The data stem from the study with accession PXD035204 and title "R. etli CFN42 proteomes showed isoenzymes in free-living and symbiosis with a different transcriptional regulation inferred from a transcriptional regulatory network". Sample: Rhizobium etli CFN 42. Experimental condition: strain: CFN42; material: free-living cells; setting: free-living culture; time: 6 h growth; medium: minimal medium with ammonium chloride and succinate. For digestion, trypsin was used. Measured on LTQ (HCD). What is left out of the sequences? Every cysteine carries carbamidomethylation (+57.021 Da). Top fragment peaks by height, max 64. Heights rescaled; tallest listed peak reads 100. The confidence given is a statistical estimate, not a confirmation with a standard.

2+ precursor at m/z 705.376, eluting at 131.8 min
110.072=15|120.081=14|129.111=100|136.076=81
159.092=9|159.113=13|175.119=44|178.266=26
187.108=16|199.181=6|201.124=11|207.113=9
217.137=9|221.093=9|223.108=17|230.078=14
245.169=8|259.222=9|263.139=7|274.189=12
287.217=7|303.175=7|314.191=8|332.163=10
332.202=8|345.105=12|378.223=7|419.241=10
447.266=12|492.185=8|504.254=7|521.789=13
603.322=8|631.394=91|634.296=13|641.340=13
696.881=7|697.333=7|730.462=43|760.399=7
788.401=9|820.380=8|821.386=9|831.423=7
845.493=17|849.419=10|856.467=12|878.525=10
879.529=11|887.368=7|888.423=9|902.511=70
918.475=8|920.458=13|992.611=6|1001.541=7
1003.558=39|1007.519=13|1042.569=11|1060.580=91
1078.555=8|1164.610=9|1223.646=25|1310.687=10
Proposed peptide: VSYGTGDVPFIVR (99%)
Mods: none
Molecular formula: C65H100N16O19
Theoretical neutral mass: 1408.7351 Da
Explained intensity: 54%
Bonds covered: 10 of 12
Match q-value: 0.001
Source protein: Hypothetical conserved protein (RHE_CH01857, Q2K938)
Residues: 78-90
Taxon: Rhizobium etli
Observed mass: 1408.737 Da
Explained peaks: 120.081 immonium F, 136.076 immonium Y, 159.113 a2, 175.119 y1, 187.108 b2, 221.093 int. YG, 274.189 y2, 332.163 b3-H2O, 521.789 y10-H2O++, 603.322 y11-H2O++, 631.394 y5, 730.462 y6, 845.493 y7, 902.511 y8, 1003.558 y9, 1042.569 y10-H2O, 1060.580 y10, 1223.646 y11, 1310.687 y12